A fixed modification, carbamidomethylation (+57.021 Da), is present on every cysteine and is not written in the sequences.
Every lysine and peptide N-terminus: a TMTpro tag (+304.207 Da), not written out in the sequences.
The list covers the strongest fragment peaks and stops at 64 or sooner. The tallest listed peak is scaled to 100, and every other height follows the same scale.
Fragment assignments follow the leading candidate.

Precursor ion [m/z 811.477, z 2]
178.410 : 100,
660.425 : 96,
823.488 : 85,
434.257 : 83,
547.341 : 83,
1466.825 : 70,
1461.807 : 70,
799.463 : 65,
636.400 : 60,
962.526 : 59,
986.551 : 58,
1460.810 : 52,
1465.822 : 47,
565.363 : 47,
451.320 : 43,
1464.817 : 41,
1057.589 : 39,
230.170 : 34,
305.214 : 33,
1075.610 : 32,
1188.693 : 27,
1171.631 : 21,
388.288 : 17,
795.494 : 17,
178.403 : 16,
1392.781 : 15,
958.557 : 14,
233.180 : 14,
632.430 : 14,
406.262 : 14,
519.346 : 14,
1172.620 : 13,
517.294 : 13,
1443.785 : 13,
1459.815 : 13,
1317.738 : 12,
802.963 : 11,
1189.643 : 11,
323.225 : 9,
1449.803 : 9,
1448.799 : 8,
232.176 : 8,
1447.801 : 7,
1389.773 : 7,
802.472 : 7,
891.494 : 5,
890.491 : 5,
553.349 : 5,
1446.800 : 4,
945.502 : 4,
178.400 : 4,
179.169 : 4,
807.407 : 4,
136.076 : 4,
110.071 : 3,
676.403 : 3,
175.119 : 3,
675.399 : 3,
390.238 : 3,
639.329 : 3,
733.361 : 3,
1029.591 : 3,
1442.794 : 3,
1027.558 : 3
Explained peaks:
ion	m/z
y1 +K	451.320
y2 +N	565.363
y3 +A	636.400
y4 +Y	799.463
y5 +Y	962.526
y6 +L	1075.610
y7 +L	1188.693
b1 +E	434.257
b2 +L	547.341
b3 +L	660.425
b4 +Y	823.488
b5 +Y	986.551
b6 +A	1057.589
b7 +N	1171.631
y5-NH3	945.502
a1	406.262
a2	519.346
a3	632.430
a4	795.494
a5	958.557
a6	1029.591
parent-H2O(2+)	802.472
parent-NH3(2+)	802.963
internal LLY	390.238
immonium Y	136.076
intact tag	305.214
Putative IDs:
  ELLYYANK (confidence 99%)
PTMs: only the fixed ones
Theoretical neutral mass: 1620.9372 Da
Intensity explained: 59%
Backbone bonds with an ion: 7 of 7
Source protein: Albumin (ALB, P02769)
Position in protein: 176-183
Organism: Bos taurus
Neutral mass: 1620.939 Da
Termini: one end was not made by the enzyme
Order not shown by the fragments: none

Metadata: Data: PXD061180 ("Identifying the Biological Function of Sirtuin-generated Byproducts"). This one is from Homo sapiens. Conditions of this sample: strain: HCT116; material: cell lysate; extract: soluble fraction after 48-58 °C heat gradient; multiplexed treatments: water control, O-acetyl-ADP-ribose, ADP-ribose, nicotinamide, NAD, AMP (1 mM each). Digested with trypsin. Note that the data were acquired on Orbitrap Fusion Lumos with HCD fragmentation.